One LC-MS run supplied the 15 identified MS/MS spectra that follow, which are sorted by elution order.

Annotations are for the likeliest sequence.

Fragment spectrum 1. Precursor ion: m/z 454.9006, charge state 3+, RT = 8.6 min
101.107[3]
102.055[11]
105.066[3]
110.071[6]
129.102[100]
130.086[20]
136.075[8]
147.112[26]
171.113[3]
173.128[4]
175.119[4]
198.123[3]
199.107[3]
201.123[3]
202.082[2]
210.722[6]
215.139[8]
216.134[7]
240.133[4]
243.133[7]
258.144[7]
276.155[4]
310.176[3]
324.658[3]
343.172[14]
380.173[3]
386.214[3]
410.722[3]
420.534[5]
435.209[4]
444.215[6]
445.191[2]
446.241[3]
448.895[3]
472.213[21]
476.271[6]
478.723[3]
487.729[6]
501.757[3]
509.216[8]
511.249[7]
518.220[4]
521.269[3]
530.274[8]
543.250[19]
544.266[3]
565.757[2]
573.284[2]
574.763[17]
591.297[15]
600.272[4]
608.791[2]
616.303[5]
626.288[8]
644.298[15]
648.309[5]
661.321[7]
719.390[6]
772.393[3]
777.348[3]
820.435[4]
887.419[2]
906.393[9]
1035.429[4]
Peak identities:
- 147.112: y1 +K
- 276.155: y2 +E
- 476.271: y4 +SL
- 591.297: y5 +D
- 719.390: y6 +K
- 820.435: y7 +T
- 410.722: y7++
- 446.241: y8++ +A
- 343.172: b3 +RAD
- 472.213: b4 +E
- 543.250: b5 +A
- 644.298: b6 +T
- 772.393: b7 +K
- 887.419: b8 +D
- 444.215: b8++
- 487.729: b9++ +S
- 544.266: b10++ +L
- 608.791: b11++ +E
- 129.102: y1-H2O
- 130.086: y1-NH3
- 258.144: y2-H2O
- 573.284: y5-H2O
- 501.757: y9-H2O++
- 626.288: b6-H2O
- 435.209: b8-H2O++
- 478.723: b9-H2O++
- 616.303: a6
- 448.895: parent-H2O+++
- 173.128: int(SL-CO)
- 201.123: int(SL)
- 215.139: int(LE-CO)
- 243.133: int(LE)
- 445.191: int(DSLE)
- 101.107: K immonium
- 102.055: E immonium
Potential peptides:
* RADEATKDSLEK | confident, 99%
Formula: C55H95N17O23; Error: +1.0 ppm; Source protein: Major antigen-like (LOC116302485, A0A6P8ILG1)
Likely co-fragmented peptide: SKLEEEHSNYK/3 at m/z 455.22, with b2 216.134, y2 310.176, y4 511.249, y5 648.309, y6 777.348, y7 906.393, y8 1035.429

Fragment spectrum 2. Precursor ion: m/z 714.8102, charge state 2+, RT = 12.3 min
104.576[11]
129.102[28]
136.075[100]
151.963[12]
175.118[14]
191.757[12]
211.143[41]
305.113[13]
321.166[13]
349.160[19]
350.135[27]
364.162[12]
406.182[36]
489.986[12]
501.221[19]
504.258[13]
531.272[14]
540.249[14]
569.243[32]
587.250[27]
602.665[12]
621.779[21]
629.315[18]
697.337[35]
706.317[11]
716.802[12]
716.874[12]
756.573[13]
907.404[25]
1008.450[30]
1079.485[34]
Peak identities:
- 364.162: y3 +GC[Carbamidomethyl]K
- 501.221: y4 +H
- 629.315: y5 +K
- 907.404: y7 +YD
- 1008.450: y8 +T
- 1079.485: y9 +A
- 540.249: y9++
- 621.779: y10++ +Y
- 350.135: b3 +DAY
- 129.102: y1-H2O
- 136.075: Y immonium
Potential peptides:
* DAYATYDKHGC[Carbamidomethyl]K | probable, 90%
Formula: C61H89N17O21S; Error: -5.7 ppm

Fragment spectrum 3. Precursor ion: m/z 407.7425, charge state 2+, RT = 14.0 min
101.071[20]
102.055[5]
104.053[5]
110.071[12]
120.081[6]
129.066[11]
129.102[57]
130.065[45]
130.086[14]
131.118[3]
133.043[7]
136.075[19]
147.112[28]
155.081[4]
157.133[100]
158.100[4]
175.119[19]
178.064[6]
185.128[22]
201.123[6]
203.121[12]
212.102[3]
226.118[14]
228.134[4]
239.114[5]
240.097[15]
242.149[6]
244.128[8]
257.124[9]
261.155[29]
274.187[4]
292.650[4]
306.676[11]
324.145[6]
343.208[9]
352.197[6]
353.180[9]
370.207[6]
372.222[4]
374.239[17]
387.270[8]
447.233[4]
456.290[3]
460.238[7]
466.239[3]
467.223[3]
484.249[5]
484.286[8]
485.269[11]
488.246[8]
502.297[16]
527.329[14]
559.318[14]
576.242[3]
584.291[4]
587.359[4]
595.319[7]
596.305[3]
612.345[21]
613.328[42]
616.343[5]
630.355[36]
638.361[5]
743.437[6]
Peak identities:
- 147.112: y1 +K
- 261.155: y2 +N
- 374.239: y3 +L
- 502.297: y4 +Q
- 630.355: y5 +Q
- 743.437: y6 +L
- 372.222: y6++
- 185.128: b2 +AL
- 129.102: y1-H2O
- 130.086: y1-NH3
- 244.128: y2-NH3
- 484.286: y4-H2O
- 485.269: y4-NH3
- 613.328: y5-NH3
- 157.133: a2
- 228.134: int(LN)
- 242.149: int(LQ)
- 257.124: int(QQ)
- 370.207: int(LQQ)
- 484.249: int(QQLN)
- 101.071: Q immonium
Potential peptides:
* ALQQLNK | confident, 99%
Formula: C35H63N11O11; Error: -0.5 ppm; Source protein: Bifunctional glutamate/proline--tRNA ligase (LOC116297965, A0A6P8IBH0)

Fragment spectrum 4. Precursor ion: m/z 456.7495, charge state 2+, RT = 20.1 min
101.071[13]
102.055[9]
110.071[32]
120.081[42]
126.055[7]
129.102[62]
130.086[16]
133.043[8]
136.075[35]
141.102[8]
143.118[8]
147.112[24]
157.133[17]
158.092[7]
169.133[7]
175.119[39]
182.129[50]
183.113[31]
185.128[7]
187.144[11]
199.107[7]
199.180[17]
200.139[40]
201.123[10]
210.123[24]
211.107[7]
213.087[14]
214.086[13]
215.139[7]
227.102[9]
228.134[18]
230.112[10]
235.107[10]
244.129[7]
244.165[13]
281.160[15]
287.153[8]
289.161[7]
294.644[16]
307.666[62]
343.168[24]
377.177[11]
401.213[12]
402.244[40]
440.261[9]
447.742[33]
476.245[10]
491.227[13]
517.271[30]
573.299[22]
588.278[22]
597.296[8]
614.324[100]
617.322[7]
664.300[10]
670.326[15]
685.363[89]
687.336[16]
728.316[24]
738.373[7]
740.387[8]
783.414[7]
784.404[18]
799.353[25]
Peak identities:
- 175.119: y1 +R
- 289.161: y2 +N
- 402.244: y3 +L
- 517.271: y4 +D
- 614.324: y5 +P
- 307.666: y5++
- 685.363: y6 +A
- 228.134: b2 +QV
- 738.373: b7
- 158.092: y1-NH3
- 597.296: y5-NH3
- 210.123: b2-H2O
- 211.107: b2-NH3
- 281.160: b3-H2O
- 101.071: a1
- 200.139: a2
- 447.742: parent-H2O++
- 213.087: int(PD)
Potential peptides:
* QVAPDLNR | confident, 99%
Formula: C38H65N13O13; Error: +2.2 ppm; Source protein: Titin-like isoform X3 (LOC116288075, A0A6P8HDK5)

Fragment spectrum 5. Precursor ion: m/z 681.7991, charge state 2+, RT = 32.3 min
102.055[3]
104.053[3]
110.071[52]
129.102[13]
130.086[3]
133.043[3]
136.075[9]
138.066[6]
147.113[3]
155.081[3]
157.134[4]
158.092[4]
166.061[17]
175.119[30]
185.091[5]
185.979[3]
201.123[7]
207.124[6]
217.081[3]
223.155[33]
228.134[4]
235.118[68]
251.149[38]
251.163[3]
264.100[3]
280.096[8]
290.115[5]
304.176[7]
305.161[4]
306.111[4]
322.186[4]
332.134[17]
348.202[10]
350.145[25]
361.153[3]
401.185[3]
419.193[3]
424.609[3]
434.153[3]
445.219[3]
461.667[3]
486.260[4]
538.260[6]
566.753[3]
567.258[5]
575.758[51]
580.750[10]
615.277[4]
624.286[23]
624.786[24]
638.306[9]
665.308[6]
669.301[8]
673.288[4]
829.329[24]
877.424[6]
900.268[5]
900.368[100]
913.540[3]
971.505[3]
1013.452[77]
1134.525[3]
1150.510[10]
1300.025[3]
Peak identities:
- 175.119: y1 +R
- 538.260: y4 +AYE
- 669.301: y5 +M
- 829.329: y6 +C[Carbamidomethyl]
- 900.368: y7 +A
- 1013.452: y8 +L
- 1150.510: y9 +H
- 575.758: y9++
- 624.286: y10++ +P
- 350.145: b3 +DPH
- 158.092: y1-NH3
- 566.753: y9-H2O++
- 615.277: y10-H2O++
- 332.134: b3-H2O
- 445.219: b4-H2O
- 185.091: a2
- 673.288: parent-NH3++
- 207.124: int(PH-CO)
- 223.155: int(HL-CO)
- 235.118: int(PH)
- 251.149: int(HL)
- 322.186: int(HLA)
- 348.202: int(PHL)
- 434.153: int(AC[Carbamidomethyl]MA)
- 102.055: E immonium
- 104.053: M immonium
- 110.071: H immonium
- 133.043: C(cam) immonium
- 136.075: Y immonium
- 624.786: y10++ 13C
Potential peptides:
* DPHLAC[Carbamidomethyl]MAYER | confident, 99%
Formula: C57H87N17O18S2; Error: -1.5 ppm; Source protein: Clathrin heavy chain (LOC116303332, A0A6P8IR16)

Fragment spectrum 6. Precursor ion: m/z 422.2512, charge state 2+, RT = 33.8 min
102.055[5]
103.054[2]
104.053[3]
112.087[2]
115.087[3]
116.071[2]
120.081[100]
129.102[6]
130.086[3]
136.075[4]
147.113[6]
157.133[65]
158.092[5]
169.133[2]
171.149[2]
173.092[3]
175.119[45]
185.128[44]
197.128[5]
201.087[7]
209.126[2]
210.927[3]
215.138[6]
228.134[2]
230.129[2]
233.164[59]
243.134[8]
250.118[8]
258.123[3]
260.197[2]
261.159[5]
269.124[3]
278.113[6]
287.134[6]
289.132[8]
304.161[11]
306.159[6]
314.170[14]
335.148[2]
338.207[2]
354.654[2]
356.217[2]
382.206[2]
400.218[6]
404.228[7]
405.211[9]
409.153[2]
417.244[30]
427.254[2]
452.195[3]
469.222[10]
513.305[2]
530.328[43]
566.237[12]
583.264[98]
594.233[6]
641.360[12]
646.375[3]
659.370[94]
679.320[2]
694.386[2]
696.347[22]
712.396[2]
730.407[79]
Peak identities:
- 175.119: y1 +R
- 304.161: y2 +E
- 417.244: y3 +I
- 530.328: y4 +L
- 659.370: y5 +E
- 730.407: y6 +A
- 185.128: b2 +LA
- 314.170: b3 +E
- 427.254: b4 +L
- 158.092: y1-NH3
- 287.134: y2-NH3
- 400.218: y3-NH3
- 513.305: y4-NH3
- 641.360: y5-H2O
- 712.396: y6-H2O
- 157.133: a2
- 173.092: int(AE-CO)
- 201.087: int(AE)
- 215.138: int(EL-CO)
- 243.134: int(EL)
- 338.207: int(ELI-H2O)
- 356.217: int(ELI)
- 102.055: E immonium
- 112.087: R-NH3 immonium
Potential peptides:
* LAELIER | confident, 98%
Formula: C37H66N10O12; Error: +2.0 ppm

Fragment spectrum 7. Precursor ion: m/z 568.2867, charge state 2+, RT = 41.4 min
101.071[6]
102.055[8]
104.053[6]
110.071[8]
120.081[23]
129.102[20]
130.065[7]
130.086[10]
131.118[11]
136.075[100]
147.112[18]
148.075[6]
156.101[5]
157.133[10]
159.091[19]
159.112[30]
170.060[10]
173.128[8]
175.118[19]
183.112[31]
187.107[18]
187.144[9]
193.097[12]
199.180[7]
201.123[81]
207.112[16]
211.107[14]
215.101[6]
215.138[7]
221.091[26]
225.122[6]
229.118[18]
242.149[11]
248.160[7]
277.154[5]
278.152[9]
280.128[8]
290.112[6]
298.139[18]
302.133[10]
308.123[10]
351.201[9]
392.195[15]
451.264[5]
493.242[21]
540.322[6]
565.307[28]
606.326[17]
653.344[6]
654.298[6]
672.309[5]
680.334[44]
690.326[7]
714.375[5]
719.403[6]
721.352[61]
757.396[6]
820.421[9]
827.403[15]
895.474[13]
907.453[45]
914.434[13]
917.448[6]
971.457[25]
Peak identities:
- 147.112: y1 +K
- 278.152: y2 +M
- 392.195: y3 +N
- 493.242: y4 +T
- 606.326: y5 +L
- 721.352: y6 +D
- 820.421: y7 +V
- 907.453: y8 +S
- 229.118: b2 +EV
- 129.102: y1-H2O
- 130.086: y1-NH3
- 211.107: b2-H2O
- 298.139: b3-H2O
- 102.055: a1
- 201.123: a2
- 302.133: int(SVD)
- 104.053: M immonium
Potential peptides:
* EVSVDLTNMK | confident, 99%
Formula: C47H82N12O18S; Error: -0.2 ppm; Source protein: NADH dehydrogenase [ubiquinone] 1 alpha subcomplex subunit 2 (LOC116307699, A0A6P8J2N4)

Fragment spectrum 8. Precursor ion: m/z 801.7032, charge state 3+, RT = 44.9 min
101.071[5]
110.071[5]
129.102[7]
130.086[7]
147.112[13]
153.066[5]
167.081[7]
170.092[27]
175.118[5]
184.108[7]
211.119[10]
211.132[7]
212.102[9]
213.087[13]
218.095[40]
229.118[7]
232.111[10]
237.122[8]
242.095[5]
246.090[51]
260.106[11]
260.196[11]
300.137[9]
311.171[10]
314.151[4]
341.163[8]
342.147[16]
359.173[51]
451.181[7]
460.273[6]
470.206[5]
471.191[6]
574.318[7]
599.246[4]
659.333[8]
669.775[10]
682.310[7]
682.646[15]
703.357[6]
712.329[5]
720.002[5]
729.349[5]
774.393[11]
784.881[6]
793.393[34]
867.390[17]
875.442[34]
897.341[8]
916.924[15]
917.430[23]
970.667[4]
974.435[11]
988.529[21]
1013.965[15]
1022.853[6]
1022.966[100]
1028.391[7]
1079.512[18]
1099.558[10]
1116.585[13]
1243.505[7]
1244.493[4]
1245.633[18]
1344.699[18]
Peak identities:
- 147.112: y1 +K
- 260.196: y2 +I
- 659.333: y12++
- 867.390: y16++
- 916.924: y17++ +V
- 974.435: y18++ +D
- 1022.966: y19++ +P
- 682.310: y19+++
- 1079.512: y20++ +L
- 720.002: y20+++
- 246.090: b2 +NM
- 359.173: b3 +L
- 129.102: y1-H2O
- 130.086: y1-NH3
- 1013.965: y19-H2O++
- 341.163: b3-H2O
- 342.147: b3-NH3
- 218.095: a2
- 213.087: int(PD)
- 682.646: y19+++ 13C
- 917.430: y17++ 13C
Potential peptides:
* NMLPDVGDEDERETPEGTGTIK | probable, 90%
Formula: C98H159N27O41S; Error: -1.2 ppm; Source protein: Vacuolar protein sorting-associated protein 35 (LOC116306444, A0A6P8IYX6)

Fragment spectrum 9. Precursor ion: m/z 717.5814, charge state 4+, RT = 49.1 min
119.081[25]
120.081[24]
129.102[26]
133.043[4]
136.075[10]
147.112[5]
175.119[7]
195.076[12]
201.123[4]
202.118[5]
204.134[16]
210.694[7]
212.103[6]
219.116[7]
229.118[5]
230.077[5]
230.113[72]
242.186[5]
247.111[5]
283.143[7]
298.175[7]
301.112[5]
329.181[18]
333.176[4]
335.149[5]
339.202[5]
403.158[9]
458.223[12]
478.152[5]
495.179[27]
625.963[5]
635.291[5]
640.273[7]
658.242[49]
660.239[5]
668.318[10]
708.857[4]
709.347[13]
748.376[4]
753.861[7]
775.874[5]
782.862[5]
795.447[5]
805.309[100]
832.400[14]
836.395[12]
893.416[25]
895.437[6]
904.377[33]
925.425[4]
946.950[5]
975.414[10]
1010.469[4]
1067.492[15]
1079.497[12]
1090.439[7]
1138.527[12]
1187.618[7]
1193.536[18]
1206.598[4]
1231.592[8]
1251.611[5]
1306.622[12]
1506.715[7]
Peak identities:
- 175.119: y1 +R
- 335.149: y2 +C[Carbamidomethyl]
- 495.179: y3 +C[Carbamidomethyl]
- 658.242: y4 +Y
- 805.309: y5 +F
- 403.158: y5++
- 904.377: y6 +V
- 975.414: y7 +A
- 1090.439: y8 +D
- 230.113: b2 +TQ
- 329.181: b3 +V
- 458.223: b4 +E
- 775.874: b15++
- 946.950: b18++ +LND
- 478.152: y3-NH3
- 212.103: b2-H2O
- 202.118: a2
- 201.123: int(VE-CO)
- 229.118: int(VE)
- 230.077: int(ND)
- 301.112: int(NDA)
- 339.202: int(PALG)
- 120.081: F immonium
- 133.043: C(cam) immonium
- 136.075: Y immonium
Potential peptides:
* TQVEPALGSHKDDTALNDAVFYC[Carbamidomethyl]C[Carbamidomethyl]R | confident, 99%
Formula: C121H187N35O42S2; Error: -1.7 ppm; Source protein: Vitelline membrane outer layer protein 1 homolog (LOC116292777, A0A6P8HLZ2)
Likely co-fragmented peptide: KLNWGPVC[Carbamidomethyl]FEGK/2 at m/z 717.86, with y1 147.112, y2 204.134, b2 242.186, y3 333.176, y5 640.273, b7 795.447, y7 836.395, y8 893.416, y9 1079.497, y10 1193.536, b10 1231.592, y11 1306.622

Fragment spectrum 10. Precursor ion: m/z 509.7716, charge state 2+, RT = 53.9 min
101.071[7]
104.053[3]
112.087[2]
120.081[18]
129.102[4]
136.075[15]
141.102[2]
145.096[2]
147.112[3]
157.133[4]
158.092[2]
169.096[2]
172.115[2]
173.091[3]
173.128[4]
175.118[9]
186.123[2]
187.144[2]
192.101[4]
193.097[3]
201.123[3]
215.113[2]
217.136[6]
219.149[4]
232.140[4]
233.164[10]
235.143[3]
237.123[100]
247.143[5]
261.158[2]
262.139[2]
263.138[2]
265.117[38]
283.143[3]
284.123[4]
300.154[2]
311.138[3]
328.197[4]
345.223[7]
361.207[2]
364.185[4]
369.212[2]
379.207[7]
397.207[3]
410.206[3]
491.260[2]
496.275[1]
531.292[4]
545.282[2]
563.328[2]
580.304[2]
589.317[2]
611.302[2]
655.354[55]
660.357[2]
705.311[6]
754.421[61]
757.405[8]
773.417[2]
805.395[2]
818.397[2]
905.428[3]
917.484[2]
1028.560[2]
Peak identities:
- 175.118: y1 +R
- 232.140: y2 +G
- 345.223: y3 +L
- 655.354: y5 +FY
- 754.421: y6 +V
- 917.484: y7 +Y
- 265.117: b2 +TY
- 364.185: b3 +V
- 158.092: y1-NH3
- 215.113: y2-NH3
- 328.197: y3-NH3
- 491.260: y4-NH3
- 237.123: a2
- 219.149: int(VF-CO)
- 235.143: int(YV-CO)
- 247.143: int(VF)
- 263.138: int(YV)
- 283.143: int(FY-CO)
- 311.138: int(FY)
- 410.206: int(YVF)
- 112.087: R-NH3 immonium
- 120.081: F immonium
- 136.075: Y immonium
Potential peptides:
* TYVFYLGR | confident, 99%
Formula: C50H71N11O12; Error: +0.3 ppm; Source protein: Trichohyalin-like (LOC116294146, A0A6P8HY01)

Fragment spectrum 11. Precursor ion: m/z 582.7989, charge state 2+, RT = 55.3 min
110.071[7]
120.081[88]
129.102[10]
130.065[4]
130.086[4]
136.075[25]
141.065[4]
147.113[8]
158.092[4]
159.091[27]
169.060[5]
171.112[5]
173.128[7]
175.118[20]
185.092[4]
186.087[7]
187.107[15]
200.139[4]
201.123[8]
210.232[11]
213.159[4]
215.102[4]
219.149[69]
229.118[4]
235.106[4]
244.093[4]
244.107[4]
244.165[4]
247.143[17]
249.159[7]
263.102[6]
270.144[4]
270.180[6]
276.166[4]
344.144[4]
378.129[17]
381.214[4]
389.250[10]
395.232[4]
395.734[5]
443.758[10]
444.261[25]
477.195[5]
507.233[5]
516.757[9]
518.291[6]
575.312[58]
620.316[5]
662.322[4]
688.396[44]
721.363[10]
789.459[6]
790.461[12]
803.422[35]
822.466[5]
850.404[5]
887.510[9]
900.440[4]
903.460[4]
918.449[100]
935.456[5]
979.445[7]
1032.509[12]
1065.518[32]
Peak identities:
- 175.118: y1 +R
- 276.166: y2 +T
- 389.250: y3 +L
- 518.291: y4 +E
- 575.312: y5 +G
- 688.396: y6 +L
- 803.422: y7 +D
- 918.449: y8 +D
- 1065.518: y9 +F
- 247.143: b2 +VF
- 477.195: b4 +DD
- 158.092: y1-NH3
- 900.440: y8-H2O
- 219.149: a2
- 171.112: int(LG)
- 201.123: int(DL-CO)
- 229.118: int(DL)
- 235.106: int(FD-CO)
- 263.102: int(FD)
- 344.144: int(DDL)
- 378.129: int(FDD)
- 120.081: F immonium
Potential peptides:
* VFDDLGELTR | confident, 99%
Formula: C51H81N13O18; Error: +0.9 ppm; Source protein: Uncharacterized protein LOC116300779 isoform X1 (LOC116300779, A0A6P8IFP2)

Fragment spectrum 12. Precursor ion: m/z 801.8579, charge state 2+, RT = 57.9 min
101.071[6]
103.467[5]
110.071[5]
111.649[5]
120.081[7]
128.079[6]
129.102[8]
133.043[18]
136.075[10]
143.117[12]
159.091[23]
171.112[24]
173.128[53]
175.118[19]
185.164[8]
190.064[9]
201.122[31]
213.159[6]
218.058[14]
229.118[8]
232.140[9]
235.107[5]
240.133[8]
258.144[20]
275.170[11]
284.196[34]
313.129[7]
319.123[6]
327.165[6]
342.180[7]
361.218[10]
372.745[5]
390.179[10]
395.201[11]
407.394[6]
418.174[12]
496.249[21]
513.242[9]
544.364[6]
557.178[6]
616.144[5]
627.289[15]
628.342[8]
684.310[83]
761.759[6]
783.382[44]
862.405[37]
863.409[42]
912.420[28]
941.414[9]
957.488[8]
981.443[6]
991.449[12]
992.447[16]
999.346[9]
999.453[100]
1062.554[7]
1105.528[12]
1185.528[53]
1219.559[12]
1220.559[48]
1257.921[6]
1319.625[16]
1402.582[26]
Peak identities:
- 175.118: y1 +R
- 232.140: y2 +G
- 395.201: y3 +Y
- 496.249: y4 +T
- 627.289: y5 +M
- 684.310: y6 +G
- 783.382: y7 +V
- 912.420: y8 +E
- 999.453: y9 +S
- 1185.528: y10 +W
- 1402.582: y12 +GC[Carbamidomethyl]
- 201.122: b2 +SL
- 258.144: b3 +G
- 418.174: b4 +C[Carbamidomethyl]
- 981.443: y9-H2O
- 240.133: b3-H2O
- 173.128: a2
- 390.179: a4
- 143.117: int(LG-CO)
- 171.112: int(LG)
- 190.064: int(GC[Carbamidomethyl]-CO)
- 218.058: int(GC[Carbamidomethyl])
- 229.118: int(EV)
- 133.043: C(cam) immonium
- 136.075: Y immonium
- 159.091: W immonium
Potential peptides:
* SLGC[Carbamidomethyl]WSEVGMTYGR | confident, 99%
Formula: C68H103N19O22S2; Error: +2.9 ppm; Source protein: Metalloendopeptidase (LOC116303691, A0A6P8IRY5)

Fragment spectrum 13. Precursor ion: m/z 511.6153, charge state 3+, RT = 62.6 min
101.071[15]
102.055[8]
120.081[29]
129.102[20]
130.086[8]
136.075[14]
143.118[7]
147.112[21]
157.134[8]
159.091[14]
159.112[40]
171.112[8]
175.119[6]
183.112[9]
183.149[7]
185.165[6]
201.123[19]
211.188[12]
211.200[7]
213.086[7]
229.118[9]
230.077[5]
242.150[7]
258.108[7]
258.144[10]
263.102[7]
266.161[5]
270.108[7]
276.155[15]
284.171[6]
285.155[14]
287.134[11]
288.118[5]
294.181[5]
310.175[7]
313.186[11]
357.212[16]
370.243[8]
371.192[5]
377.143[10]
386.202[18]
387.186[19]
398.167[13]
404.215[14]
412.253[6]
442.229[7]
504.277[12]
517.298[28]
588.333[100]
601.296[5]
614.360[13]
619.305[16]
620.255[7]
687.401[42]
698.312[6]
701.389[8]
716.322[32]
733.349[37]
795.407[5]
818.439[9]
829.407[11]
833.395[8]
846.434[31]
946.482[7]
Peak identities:
- 147.112: y1 +K
- 276.155: y2 +E
- 404.215: y3 +Q
- 517.298: y4 +L
- 588.333: y5 +A
- 687.401: y6 +V
- 357.212: b3 +KDI
- 504.277: b4 +F
- 619.305: b5 +D
- 733.349: b6 +N
- 846.434: b7 +L
- 129.102: y1-H2O
- 130.086: y1-NH3
- 258.144: y2-H2O
- 386.202: y3-H2O
- 387.186: y3-NH3
- 601.296: b5-H2O
- 716.322: b6-NH3
- 829.407: b7-NH3
- 818.439: a7
- 143.118: int(VA-CO)
- 171.112: int(VA)
- 201.123: int(DI-CO)
- 229.118: int(DI)
- 230.077: int(DN)
- 242.150: int(LQ)
- 258.108: int(QE)
- 263.102: int(FD)
- 313.186: int(ALQ)
- 371.192: int(LQE)
- 377.143: int(FDN)
- 412.253: int(VALQ)
- 442.229: int(DNLV)
- 101.071: Q immonium
- 102.055: E immonium
- 120.081: F immonium
Potential peptides:
* KDIFDNLVALQEK | confident, 99%
Formula: C69H113N17O22; Error: -0.4 ppm; Source protein: Thimet oligopeptidase-like (LOC116297513, A0A6P8HZ08)

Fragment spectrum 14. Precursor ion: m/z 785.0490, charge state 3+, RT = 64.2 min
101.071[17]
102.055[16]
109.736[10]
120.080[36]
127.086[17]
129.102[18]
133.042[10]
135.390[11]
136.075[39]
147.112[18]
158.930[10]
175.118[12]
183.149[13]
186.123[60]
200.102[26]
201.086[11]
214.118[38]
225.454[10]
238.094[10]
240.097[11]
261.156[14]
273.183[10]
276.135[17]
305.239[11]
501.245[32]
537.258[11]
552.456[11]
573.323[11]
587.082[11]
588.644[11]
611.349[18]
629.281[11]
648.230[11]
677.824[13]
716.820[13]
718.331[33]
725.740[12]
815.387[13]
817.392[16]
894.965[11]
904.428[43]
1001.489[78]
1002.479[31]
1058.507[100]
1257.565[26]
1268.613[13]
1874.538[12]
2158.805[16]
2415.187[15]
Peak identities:
- 147.112: y1 +K
- 261.156: y2 +N
- 718.331: y6
- 817.392: y7 +V
- 904.428: y8 +S
- 1001.489: y9 +P
- 501.245: y9++
- 1058.507: y10 +G
- 214.118: b2 +NV
- 129.102: y1-H2O
- 1268.613: y12-NH3
- 186.123: a2
- 200.102: int(QA)
- 201.086: int(AE)
- 101.071: Q immonium
- 102.055: E immonium
- 120.080: F immonium
Potential peptides:
* NVGTFFTTAEQVGPSVEEQANK | probable, 90%
Formula: C102H157N27O37; Error: +0.8 ppm; Source protein: Delta-1-pyrroline-5-carboxylate synthase (LOC116304561, A0A6P8IVM3)

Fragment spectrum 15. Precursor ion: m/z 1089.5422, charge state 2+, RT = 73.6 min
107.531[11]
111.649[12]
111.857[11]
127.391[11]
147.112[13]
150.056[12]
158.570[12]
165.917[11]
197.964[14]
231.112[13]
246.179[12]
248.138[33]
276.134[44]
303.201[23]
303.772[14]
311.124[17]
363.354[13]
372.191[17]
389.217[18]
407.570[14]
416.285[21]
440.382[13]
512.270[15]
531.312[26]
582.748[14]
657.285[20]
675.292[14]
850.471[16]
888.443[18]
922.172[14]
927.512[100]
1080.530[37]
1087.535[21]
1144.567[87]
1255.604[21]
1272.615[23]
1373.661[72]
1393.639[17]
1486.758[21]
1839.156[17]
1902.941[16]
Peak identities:
- 147.112: y1 +K
- 246.179: y2 +V
- 303.201: y3 +G
- 416.285: y4 +L
- 531.312: y5 +D
- 927.512: y9
- 1087.535: y10 +C[Carbamidomethyl]
- 1144.567: y11 +G
- 1272.615: y12 +Q
- 1373.661: y13 +T
- 1486.758: y14 +L
- 1902.941: y18
- 276.134: b2 +QF
- 389.217: b3 +L
- 1255.604: y12-NH3
- 372.191: b3-NH3
- 675.292: b6-NH3
- 888.443: b8-H2O
- 248.138: a2
- 1080.530: parent-H2O++
Potential peptides:
* QFLSDTLTQGC[Carbamidomethyl]PGLEDLGVK | confident, 99%
Formula: C94H152N24O33S; Error: +1.1 ppm; Source protein: NADH dehydrogenase [ubiquinone] 1 alpha subcomplex subunit 9, mitochondrial (LOC116308660, A0A6P8JF47)

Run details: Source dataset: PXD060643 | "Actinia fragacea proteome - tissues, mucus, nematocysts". The analysed material came from Actinia fragacea. Proteolytic enzyme: trypsin. Acquired on Q Exactive HF.